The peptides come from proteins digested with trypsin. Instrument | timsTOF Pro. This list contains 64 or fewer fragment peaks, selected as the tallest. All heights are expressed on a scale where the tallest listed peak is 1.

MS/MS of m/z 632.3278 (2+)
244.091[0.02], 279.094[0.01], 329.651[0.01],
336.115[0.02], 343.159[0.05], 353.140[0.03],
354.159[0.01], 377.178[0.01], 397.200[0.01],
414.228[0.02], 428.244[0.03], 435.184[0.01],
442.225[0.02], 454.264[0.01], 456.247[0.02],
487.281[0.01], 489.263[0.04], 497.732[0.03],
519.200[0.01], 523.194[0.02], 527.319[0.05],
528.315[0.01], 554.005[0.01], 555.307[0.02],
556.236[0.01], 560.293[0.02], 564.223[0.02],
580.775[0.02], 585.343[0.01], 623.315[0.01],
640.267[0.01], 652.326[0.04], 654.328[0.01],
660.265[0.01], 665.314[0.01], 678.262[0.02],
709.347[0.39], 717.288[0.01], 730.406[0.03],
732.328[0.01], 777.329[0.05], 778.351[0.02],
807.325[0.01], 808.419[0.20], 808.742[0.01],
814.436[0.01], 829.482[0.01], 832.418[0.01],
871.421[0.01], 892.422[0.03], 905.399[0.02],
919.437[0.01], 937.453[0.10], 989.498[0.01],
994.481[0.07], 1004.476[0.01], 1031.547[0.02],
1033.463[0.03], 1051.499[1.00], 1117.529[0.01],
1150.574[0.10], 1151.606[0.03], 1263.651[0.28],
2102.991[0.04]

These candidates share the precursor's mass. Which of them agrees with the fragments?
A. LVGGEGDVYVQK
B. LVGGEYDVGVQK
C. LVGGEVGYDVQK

Answer: C

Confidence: almost certain
Annotated peaks: int. GGE at 244.091, int. YD at 279.094, int. GYD at 336.115, int. DVQ at 343.159, int. VGYD at 435.184, b5 at 456.247, y4 at 489.263, a6 at 527.319, b6 at 555.307, prec-H2O++ at 623.315, y5 at 652.326, y6 at 709.347, y7 at 808.419, y8-H2O at 919.437, y8 at 937.453, b10 at 989.498, y9 at 994.481, y10 at 1051.499, b11 at 1117.529, y11 at 1150.574, prec at 1263.651